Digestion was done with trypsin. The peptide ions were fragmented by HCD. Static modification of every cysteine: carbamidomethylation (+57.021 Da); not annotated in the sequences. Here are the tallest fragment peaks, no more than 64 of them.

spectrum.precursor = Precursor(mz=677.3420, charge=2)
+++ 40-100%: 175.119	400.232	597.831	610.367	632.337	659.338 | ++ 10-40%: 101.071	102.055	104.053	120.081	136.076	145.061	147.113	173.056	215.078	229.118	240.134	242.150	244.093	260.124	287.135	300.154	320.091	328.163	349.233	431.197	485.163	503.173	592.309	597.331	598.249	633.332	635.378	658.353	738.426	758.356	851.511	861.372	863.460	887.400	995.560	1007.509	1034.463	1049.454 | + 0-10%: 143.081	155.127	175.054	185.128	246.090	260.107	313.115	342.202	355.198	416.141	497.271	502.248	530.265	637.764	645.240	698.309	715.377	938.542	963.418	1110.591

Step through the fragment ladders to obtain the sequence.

A precursor at m/z 677.3420 with charge 2+ means a neutral mass of 1352.669 Da.

y series, C-terminal end first, starting from the mass of water plus a proton (19.018):
y1 175.119: +156.101 = R
y3 400.232: +225.113 = a gap that could be P + Q
y5 610.367: +210.135 = a gap that could be L/I + P
y6 738.426: +128.059 = Q
y7 851.511: +113.085 = L/I
y8 938.542: +87.031 = S
y9 995.560: +57.018 = G
y10 1110.591: +115.031 = D
What is left from the last y ion to MH+: 243.09 = a gap that could be D + Q, or E + N, or G + W

We read the b series from the N-terminus, starting from a proton (1.007):
b ion 173.056: +172.049 = a gap that could be D + G
b ion 244.093: +71.037 = A
b ion 416.141: +172.048 = a gap that could be D + G
b ion 503.173: +87.032 = S

Putting the steps together: (172.049 Da)ADGSLQ(210.135 Da)(225.113 Da)R. This is not a full sequence. Mass does not tell L from I, so L stands for either.

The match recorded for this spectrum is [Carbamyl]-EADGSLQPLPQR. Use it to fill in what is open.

[Carbamyl]-E accounts for the 172.049 gap (calc. 172.048).
PL accounts for the 210.135 gap (calc. 210.137).
PQ accounts for the 225.113 gap (calc. 225.111).
Its calculated mass is 1352.668 Da, and the precursor gives 1352.669.

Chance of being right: 0.99
Annotated peaks: 175.119 y1, 400.232 y3, 610.367 y5, 738.426 y6, 851.511 y7, 938.542 y8, 995.560 y9, 1110.591 y10, 173.056 b1, 244.093 b2, 416.141 b4, 503.173 b5, 485.163 b5-H2O, 598.249 b6-H2O, 145.061 a1, 101.071 immonium Q, 102.055 immonium E